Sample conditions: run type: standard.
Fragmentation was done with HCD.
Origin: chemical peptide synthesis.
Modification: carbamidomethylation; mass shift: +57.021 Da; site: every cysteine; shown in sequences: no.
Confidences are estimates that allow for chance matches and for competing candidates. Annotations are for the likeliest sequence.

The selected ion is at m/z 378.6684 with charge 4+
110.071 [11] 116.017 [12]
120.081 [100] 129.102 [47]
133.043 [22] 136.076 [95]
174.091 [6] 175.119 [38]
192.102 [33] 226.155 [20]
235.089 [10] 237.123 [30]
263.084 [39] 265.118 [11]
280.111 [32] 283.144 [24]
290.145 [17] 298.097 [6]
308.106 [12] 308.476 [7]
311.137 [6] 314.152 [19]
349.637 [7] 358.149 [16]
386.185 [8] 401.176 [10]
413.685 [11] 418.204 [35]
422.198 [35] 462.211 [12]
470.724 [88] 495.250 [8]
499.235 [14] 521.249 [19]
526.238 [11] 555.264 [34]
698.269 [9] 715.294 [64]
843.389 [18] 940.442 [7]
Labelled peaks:
y(1) +R 175.119
y(2) +D 290.145
y(3) +Q 418.204
y(4) +H 555.264
y(5) +C 715.294
y(5)²⁺ 358.149
y(6) +K 843.389
y(6)²⁺ 422.198
y(7) +P 940.442
y(7)²⁺ 470.724
y(7)³⁺ 314.152
y(8)²⁺ +T 521.249
b(2) +CF 308.106
y(3)-NH3 401.176
y(5)-NH3 698.269
y(5)-NH3²⁺ 349.637
y(6)-NH3²⁺ 413.685
y(7)-NH3²⁺ 462.211
a(1) 133.043
a(2) 280.111
PK internal 226.155
YT-CO internal 237.123
YT internal 265.118
FY-CO internal 283.144
CH internal 298.097
FY internal 311.137
PKC internal 386.185
imm. H 110.071
imm. F 120.081
imm. Y 136.076
Ranked matches: {"CFYTPKCHQDR": 0.99}
Calculated monoisotopic mass: 1510.6446 Da; Precursor error: -0.0 ppm; Observed mass: 1510.644 Da